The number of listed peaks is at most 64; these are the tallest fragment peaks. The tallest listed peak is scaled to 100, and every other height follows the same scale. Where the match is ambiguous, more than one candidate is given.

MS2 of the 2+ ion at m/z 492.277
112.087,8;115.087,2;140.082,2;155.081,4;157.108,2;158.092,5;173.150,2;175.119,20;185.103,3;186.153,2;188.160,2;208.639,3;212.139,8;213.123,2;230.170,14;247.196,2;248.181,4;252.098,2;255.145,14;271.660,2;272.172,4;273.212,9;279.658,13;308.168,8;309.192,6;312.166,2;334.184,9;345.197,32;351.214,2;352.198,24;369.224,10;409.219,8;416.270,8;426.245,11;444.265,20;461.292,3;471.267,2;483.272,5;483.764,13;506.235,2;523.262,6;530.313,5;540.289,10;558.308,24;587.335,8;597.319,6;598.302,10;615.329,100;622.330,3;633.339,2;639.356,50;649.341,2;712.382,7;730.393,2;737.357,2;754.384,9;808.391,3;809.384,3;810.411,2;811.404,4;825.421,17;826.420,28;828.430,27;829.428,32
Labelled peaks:
| m/z | ion |
|---|---|
| 175.12 | y1 +R |
| 272.17 | y2 +P |
| 369.22 | y3 +P |
| 426.25 | y4 +G |
| 540.29 | y5 +N |
| 639.36 | y6 +V |
| 345.20 | b1 +(+229.16)-D |
| 444.27 | b2 +V |
| 558.31 | b3 +N |
| 615.33 | b4 +G |
| 712.38 | b5 +P |
| 157.11 | y1-H2O |
| 158.09 | y1-NH3 |
| 255.15 | y2-NH3 |
| 351.21 | y3-H2O |
| 352.20 | y3-NH3 |
| 409.22 | y4-NH3 |
| 523.26 | y5-NH3 |
| 622.33 | y6-NH3 |
| 597.32 | b4-H2O |
| 598.30 | b4-NH3 |
| 416.27 | a2 |
| 530.31 | a3 |
| 587.34 | a4 |
| 483.27 | prec-H2O^2+ |
| 483.76 | prec-NH3^2+ |
| 155.08 | int(GP) |
| 112.09 | immonium R-NH3 |
| 230.17 | cleaved tag |
Ranking:
* (+229.16)-DVNGPPR - 0.99
Modified residues: a TMT 6/10/11-plex tag on the N-terminus
Theoretical neutral mass: 982.5399 Da
Bonds covered: 6 of 6
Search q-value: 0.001
Residues whose order the peaks leave open: none

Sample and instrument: The sample under study is from Rattus norvegicus. Cleaved with trypsin. The peptide ions were fragmented by HCD; the mass spectrometer was Q Exactive.